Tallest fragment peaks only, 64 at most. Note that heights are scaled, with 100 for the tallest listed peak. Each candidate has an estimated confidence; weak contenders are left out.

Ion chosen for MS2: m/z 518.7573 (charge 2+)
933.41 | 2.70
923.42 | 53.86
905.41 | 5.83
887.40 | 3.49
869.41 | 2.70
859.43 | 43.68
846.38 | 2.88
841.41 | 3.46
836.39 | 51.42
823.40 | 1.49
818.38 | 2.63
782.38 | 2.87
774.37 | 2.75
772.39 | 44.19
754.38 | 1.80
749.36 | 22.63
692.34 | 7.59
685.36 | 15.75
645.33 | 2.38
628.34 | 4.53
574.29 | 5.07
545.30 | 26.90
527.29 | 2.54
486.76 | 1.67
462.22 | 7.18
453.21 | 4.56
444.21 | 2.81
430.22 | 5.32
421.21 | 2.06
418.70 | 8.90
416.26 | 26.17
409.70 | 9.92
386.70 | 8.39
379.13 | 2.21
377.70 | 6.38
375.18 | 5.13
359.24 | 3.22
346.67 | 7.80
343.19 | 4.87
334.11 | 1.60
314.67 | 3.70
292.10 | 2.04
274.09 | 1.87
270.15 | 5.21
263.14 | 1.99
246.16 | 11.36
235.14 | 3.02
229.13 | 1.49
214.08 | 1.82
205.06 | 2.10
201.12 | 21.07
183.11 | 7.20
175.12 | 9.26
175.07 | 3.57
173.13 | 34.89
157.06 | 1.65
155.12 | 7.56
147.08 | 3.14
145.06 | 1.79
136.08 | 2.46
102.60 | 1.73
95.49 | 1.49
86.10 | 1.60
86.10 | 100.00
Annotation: 86.10: immonium L/I, 923.42: y(9), 836.39: y(8), 772.39: y(8)-CH4SO, 859.43: y(9)-CH4SO, 173.13: a(2), 545.30: y(5), 416.26: y(4), 749.36: y(7), 201.12: b(2), 685.36: y(7)-CH4SO, 246.16: y(2), 409.70: y(8)-H2O++, 175.12: y(1), 418.70: y(8)++, 386.70: y(8)-CH4SO++, 346.67: y(6)++, 692.34: y(6), 183.11: b(2)-H2O, 462.22: y(9)++, 905.41: y(9)-H2O, 430.22: y(9)-CH4SO++, 270.15: b(3)-H2O, 375.18: y(7)++, 343.19: y(7)-CH4SO++, 453.21: y(9)-H2O++, 628.34: y(6)-CH4SO, 314.67: y(6)-CH4SO++, 175.07: int. SS, 359.24: y(3), 147.08: int. SS-CO, 818.38: y(8)-H2O, 527.29: y(5)-H2O, 379.13: int. SSGM(ox), 205.06: int. GM(ox), 292.10: int. SGM(ox), 274.09: int. SGM(ox)-H2O, 145.06: int. SG, 486.76: parent-CH4SO++, 157.06: int. SS-H2O, 334.11: int. GM(ox)E, 229.13: y(2)-NH3
ID: ISSGM(ox)EGIAR
Conf.: firm, 99%
Modified residues: oxidation on M5 | Formula: C41H73N13O16S | Intensity explained: 90% | Organism: Arabidopsis thaliana

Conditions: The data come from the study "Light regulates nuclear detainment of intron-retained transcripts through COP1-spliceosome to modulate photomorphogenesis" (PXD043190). Source species: Arabidopsis thaliana. The sample: genotype: DCS2 overexpression (YFP tag); treatment: immunoprecipitation bait DCS2 (YFP tag). Enzymatic digestion was performed using trypsin. Fragment spectra were generated by HCD and measured on Orbitrap Fusion.